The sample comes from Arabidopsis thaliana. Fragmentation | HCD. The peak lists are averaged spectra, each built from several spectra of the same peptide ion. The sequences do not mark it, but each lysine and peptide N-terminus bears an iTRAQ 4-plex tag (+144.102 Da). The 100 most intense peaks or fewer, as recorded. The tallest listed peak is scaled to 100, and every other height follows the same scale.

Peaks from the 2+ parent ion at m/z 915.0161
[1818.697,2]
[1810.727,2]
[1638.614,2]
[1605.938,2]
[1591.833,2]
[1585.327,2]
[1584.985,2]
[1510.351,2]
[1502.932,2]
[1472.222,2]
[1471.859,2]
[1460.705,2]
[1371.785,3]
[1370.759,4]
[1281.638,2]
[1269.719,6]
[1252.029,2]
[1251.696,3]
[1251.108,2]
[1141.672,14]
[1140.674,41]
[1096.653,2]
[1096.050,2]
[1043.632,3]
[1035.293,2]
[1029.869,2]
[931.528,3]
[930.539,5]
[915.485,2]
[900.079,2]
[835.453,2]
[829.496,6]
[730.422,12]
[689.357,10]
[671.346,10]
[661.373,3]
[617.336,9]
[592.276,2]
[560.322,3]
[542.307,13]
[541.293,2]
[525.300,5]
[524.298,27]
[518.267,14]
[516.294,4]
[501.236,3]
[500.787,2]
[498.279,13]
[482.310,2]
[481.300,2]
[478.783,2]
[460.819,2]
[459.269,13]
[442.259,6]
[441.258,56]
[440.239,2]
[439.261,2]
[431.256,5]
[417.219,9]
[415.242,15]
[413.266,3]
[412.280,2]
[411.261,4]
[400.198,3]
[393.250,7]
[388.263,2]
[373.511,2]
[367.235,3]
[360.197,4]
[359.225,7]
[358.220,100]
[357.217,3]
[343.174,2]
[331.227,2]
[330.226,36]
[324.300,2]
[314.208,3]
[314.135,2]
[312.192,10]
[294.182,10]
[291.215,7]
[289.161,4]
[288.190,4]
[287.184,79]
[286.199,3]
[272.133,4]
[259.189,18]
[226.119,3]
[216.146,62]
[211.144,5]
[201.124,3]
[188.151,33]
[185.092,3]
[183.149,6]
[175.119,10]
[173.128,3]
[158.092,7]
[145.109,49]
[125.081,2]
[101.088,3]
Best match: AAATTEPLTVLVTGAGGR
ID confidence: 99%
Could also be: n/a
Theoretical neutral mass: 1828.0176 Da
Matched intensity: 81%
Bonds covered: 16 of 17
From protein: Uncharacterized protein At2g37660, chloroplastic (At2g37660, O80934)
Position in protein: 70-87
Taxon: Arabidopsis thaliana
Ions assigned:
- y1 +R, 175.119
- y3 +GG, 289.161
- y4 +A, 360.197
- y5 +G, 417.219
- y6 +T, 518.267
- y7 +V, 617.336
- y8 +L, 730.422
- y9 +V, 829.496
- y9 2+, 415.242
- y10 +T, 930.539
- y11 +L, 1043.632
- y12 +P, 1140.674
- y13 +E, 1269.719
- y14 +T, 1370.759
- b1 +A, 216.146
- b2 +A, 287.184
- b3 +A, 358.220
- b4 +T, 459.269
- b5 +T, 560.322
- b6 +E, 689.357
- y1-NH3, 158.092
- y3-NH3, 272.133
- y4-NH3, 343.174
- y5-NH3, 400.198
- y6-NH3, 501.236
- y13-H2O, 1251.696
- b4-H2O, 441.258
- b5-H2O, 542.307
- b6-H2O, 671.346
- a1, 188.151
- a2, 259.189
- a3, 330.226
- a6, 661.373
- int(TV-CO), 173.128
- int(PL-CO), 183.149
- int(TV), 201.124
- int(PL), 211.144
- int(PLT-H2O), 294.182
- int(PLT), 312.192
- int(LTV), 314.208
- int(PLTV), 411.261
- tag ion, 145.109
- b2 13C, 288.190
- a3 13C, 331.227
- b3 13C, 359.225
- b4-H2O 13C, 442.259
- y10 13C, 931.528
- y12 13C, 1141.672